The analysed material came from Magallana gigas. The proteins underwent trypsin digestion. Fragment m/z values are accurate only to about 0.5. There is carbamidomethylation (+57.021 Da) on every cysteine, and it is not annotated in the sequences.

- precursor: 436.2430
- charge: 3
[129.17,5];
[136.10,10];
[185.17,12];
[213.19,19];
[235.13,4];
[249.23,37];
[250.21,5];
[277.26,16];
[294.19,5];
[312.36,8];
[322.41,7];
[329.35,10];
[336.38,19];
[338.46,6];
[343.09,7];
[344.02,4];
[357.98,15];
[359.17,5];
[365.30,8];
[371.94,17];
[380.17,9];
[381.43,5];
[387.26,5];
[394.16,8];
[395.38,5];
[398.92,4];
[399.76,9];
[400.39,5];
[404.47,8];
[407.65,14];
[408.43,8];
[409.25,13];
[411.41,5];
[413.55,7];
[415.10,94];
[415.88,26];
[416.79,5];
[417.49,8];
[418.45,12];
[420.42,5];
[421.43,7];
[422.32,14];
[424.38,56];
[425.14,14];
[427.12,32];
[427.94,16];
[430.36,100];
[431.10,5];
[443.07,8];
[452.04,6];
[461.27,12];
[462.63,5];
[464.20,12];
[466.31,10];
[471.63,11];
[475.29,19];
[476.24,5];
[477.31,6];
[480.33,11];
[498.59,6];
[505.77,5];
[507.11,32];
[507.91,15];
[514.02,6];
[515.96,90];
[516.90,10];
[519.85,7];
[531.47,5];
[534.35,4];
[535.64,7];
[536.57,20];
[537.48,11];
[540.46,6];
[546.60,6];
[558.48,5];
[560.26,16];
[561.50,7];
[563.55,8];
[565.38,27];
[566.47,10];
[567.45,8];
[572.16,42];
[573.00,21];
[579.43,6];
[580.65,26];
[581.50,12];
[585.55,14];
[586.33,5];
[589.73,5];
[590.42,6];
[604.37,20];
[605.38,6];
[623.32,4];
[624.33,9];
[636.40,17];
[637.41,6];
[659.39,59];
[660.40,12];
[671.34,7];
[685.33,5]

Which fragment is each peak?
y2 +FK (294.19); y3 +A (365.30); y4 +V (464.20); y5 +T (565.38); y6 +A (636.40); y9 2+ +KEH (515.96); b2 +YL (277.26); b4 +KE (534.35); b5 +H (671.34); b5 2+ (336.38); b6 2+ +A (371.94); b7 2+ +T (422.32); a2 (249.23); b9 2+ or y9-H2O 2+ (507.11); y10 2+ or b10-H2O 2+ (572.16); precursor-H2O 3+ (430.36); imm Y (136.10); y5 isotope (566.47); y6 isotope (637.41)

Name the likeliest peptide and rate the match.
YLKEHATVAFK
Confidence in the match: secure, 99%
Alternatives: none

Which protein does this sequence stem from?
Protein disulfide-isomerase (CGI_10019057, K1QCC9), residues 607 to 617; the same sequence is also encoded elsewhere (other genes: 10).

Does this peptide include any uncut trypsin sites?
The missed-cleavage count is 1, with no cut after K3.

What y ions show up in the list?
y2, y3, y4, y5, y6 and y9.

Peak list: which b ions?
b2, b4, b5, b6 and b7.